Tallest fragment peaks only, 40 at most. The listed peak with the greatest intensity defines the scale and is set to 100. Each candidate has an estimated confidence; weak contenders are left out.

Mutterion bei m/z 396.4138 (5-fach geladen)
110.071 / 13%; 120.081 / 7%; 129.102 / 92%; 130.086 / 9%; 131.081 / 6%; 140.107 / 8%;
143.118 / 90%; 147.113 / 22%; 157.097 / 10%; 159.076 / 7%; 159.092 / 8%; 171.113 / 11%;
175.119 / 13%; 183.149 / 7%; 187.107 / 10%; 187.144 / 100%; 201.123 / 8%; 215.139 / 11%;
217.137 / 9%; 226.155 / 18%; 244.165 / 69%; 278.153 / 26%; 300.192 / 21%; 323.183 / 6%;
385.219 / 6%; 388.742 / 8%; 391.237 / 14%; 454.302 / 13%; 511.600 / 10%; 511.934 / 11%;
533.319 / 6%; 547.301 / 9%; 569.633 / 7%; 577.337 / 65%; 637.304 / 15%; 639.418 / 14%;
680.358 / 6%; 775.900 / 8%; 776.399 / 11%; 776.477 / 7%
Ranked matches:
1) GITGVEDKESWHGKPLPK: 0.90
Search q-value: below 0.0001; Precursor neutral mass: 1977.033 Da; Order not shown by the fragments: G1-I2, G4-V5, E6-W11, G13-K14, P15-L16
Fragment matches:
110.071 → immonium H
129.102 → y1-18
130.086 → y1-17
143.118 → a2
147.113 → y1
159.092 → immonium W
171.113 → b2
226.155 → y2-18
244.165 → y2
323.183 → internal HGK
388.742 → y7^2
454.302 → y4
569.633 → y15^3
639.418 → y6
775.900 → y13^2
776.399 → y13^2 isotope
776.477 → y7

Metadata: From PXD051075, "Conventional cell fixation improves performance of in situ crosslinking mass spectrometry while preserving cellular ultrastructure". The study's record names Escherichia coli and Homo sapiens. The proteins underwent trypsin digestion. Mass spectrometer Orbitrap Eclipse, fragmentation HCD.